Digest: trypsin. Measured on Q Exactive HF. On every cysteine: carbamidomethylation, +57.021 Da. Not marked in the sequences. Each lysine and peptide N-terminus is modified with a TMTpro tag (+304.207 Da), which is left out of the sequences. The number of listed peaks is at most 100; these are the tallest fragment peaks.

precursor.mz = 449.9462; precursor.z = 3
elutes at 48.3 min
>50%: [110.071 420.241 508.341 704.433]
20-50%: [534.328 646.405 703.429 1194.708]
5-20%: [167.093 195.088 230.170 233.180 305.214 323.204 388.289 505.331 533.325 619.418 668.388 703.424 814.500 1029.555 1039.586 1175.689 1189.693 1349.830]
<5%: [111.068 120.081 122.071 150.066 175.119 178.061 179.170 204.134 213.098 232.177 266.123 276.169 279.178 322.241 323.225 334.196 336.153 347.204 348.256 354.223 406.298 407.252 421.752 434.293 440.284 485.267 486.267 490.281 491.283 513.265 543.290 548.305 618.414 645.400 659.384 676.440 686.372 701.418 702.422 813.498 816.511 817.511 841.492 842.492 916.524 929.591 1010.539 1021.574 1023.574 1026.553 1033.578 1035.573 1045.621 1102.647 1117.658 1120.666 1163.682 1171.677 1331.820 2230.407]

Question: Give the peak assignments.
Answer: 110.071: immonium H; 167.093: internal GH-CO; 195.088: internal GH; 305.214: whole tag; 323.204: y3++; 420.241: b1; 434.293: y1-NH3; 505.331: a2; 508.341: y2; 533.325: b2; 618.414: a3; 645.400: y3; 646.405: b3; 702.422: y4; 703.429: b4

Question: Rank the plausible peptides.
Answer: DLLGHGK
Assignment confidence: 95%
Other possibilities: none